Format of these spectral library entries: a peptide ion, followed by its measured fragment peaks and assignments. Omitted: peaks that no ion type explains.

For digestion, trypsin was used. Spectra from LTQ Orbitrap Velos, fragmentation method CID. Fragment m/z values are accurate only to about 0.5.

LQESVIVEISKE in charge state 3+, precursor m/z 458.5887
-----
{242.1, 9} (b2+),
{352.6, 24} (y6++),
{363.2, 13} (y3+),
{385.3, 27} (b7++),
{409.1, 9} (y7++),
{440.2, 27} (b4-H2O+),
{441.2, 33} (b4-NH3+ or b8-H2O++),
{449.8, 24} (b8++ or y8-H2O++),
{476.3, 28} (y4+),
{506.4, 16} (b9++),
{539.2, 7} (b5-H2O+),
{549.8, 13} (b10++),
{557.3, 55} (b5+),
{558.3, 7} (b5+ isotope),
{566.5, 100} (y10++),
{605.3, 32} (y5+),
{614.0, 25} (b11++),
{622.0, 48} (y11-H2O++),
{652.4, 8} (b6-H2O+),
{670.4, 39} (b6+),
{704.5, 19} (y6+),
{769.4, 14} (b7+),
{898.5, 10} (b8+)
-----
Confidence in the match: very strong

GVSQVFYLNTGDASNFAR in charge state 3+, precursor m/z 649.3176
-----
{471.3, 16} (b5+),
{526.7, 15} (y10++),
{583.4, 74} (y11++),
{594.3, 21} (y5+),
{618.3, 42} (b6+),
{665.0, 100} (y12++),
{720.6, 14} (b14++),
{738.5, 80} (y13++),
{777.5, 16} (b15++),
{780.4, 22} (y7+),
{781.4, 37} (b7+),
{788.1, 23} (y14++),
{837.2, 38} (y8+),
{851.2, 16} (b16++),
{886.6, 75} (b17++),
{894.5, 15} (b8+),
{895.4, 16} (y16++)
-----
Confidence in the match: very strong